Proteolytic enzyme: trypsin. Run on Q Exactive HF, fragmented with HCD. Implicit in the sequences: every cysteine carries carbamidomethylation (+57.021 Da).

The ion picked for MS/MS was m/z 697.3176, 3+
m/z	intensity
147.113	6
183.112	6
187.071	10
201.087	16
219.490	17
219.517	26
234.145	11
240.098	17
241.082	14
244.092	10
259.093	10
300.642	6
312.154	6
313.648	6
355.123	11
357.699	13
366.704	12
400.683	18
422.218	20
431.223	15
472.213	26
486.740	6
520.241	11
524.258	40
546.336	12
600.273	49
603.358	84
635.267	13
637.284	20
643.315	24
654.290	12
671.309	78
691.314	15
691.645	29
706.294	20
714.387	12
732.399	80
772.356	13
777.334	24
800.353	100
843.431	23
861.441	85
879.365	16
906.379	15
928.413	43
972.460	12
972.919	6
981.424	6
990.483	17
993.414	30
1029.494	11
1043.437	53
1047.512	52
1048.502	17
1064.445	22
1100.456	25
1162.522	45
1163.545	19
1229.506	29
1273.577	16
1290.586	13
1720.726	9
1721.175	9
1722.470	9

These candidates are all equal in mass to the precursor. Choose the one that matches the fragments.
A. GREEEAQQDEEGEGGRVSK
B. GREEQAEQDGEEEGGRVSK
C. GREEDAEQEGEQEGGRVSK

GREEQAEQDGEEEGGRVSK, option B. Compare the matched b and y ions: 16 for A, 24 for B and 8 for C.

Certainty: 0.98
Explained peaks:
800.353: b7
861.441: y8
603.358: y6
732.399: y7
671.309: b6
1043.437: b9
1047.512: y10
600.273: b5
1162.522: y11
928.413: b8
524.258: y10(2+)
691.645: prec-NH3(3+)
1229.506: b11
472.213: b4
1100.456: b10
643.315: a6
843.431: y8-H2O
422.218: y8-H2O(2+)
637.284: y12-NH3(2+)
400.683: b7(2+)
990.483: y9
879.365: b16(2+)
201.087: internal-AE
1273.577: y12-NH3
691.314: prec-H2O(3+)
431.223: y8(2+)
241.082: internal-EE-H2O
357.699: y7-H2O(2+)
1290.586: y12
772.356: a7
546.336: y5
654.290: b6-NH3
366.704: y7(2+)
714.387: y7-H2O
234.145: y2
1029.494: y10-H2O
259.093: internal-EE
187.071: internal-GE
244.092: internal-QD
147.113: y1
486.740: y9-H2O(2+)
300.642: b5(2+)